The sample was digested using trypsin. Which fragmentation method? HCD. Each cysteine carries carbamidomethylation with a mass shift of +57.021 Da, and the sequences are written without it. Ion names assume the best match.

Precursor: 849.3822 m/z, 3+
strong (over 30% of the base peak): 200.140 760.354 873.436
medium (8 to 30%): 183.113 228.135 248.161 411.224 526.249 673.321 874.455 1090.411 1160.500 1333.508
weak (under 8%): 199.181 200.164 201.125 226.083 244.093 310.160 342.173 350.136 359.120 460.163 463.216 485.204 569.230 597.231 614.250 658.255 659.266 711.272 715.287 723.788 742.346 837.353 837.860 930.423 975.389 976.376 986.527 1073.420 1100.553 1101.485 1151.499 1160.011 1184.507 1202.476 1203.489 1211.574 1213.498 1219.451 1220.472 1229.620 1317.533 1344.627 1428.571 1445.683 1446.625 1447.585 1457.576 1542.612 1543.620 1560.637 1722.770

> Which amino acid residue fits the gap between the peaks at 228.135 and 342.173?
The residue mass of asparagine (N) is 114.043, which matches the gap of 114.038.

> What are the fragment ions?
248.161 = y2 +TK | 411.224 = y3 +Y | 526.249 = y4 +D | 673.321 = y5 +F | 760.354 = y6 +S | 873.436 = y7 +I | 986.527 = y8 +L | 1100.553 = y9 +N | 1229.620 = y10 +E | 1344.627 = y11 +D | 1445.683 = y12 +T | 1722.770 = y14 +NY | 930.423 = y15++ +H | 1160.011 = y19++ | 228.135 = b2 +NI | 342.173 = b3 +N | 1317.533 = b11 | 659.266 = b11++ | 723.788 = b12++ +E | 1560.637 = b13 +N | 837.353 = b14++ +L | 742.346 = y6-H2O | 1211.574 = y10-H2O | 1151.499 = y19-NH3++ | 569.230 = b5-NH3 | 1184.507 = b10-H2O | 1428.571 = b12-H2O | 715.287 = b12-NH3++ | 1542.612 = b13-H2O | 1543.620 = b13-NH3 | 200.140 = a2 | 183.113 = int. IS-H2O | 201.125 = int. IS | 226.083 = int. NE-H2O | 244.093 = int. NE | 350.136 = int. SFD | 359.120 = int. NED | 463.216 = int. ISFD | 837.860 = b14++ isotope

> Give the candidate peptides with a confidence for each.
NINEDTHNYTDENLISFDYTK
Estimated confidence: 99%
Other candidates: n/a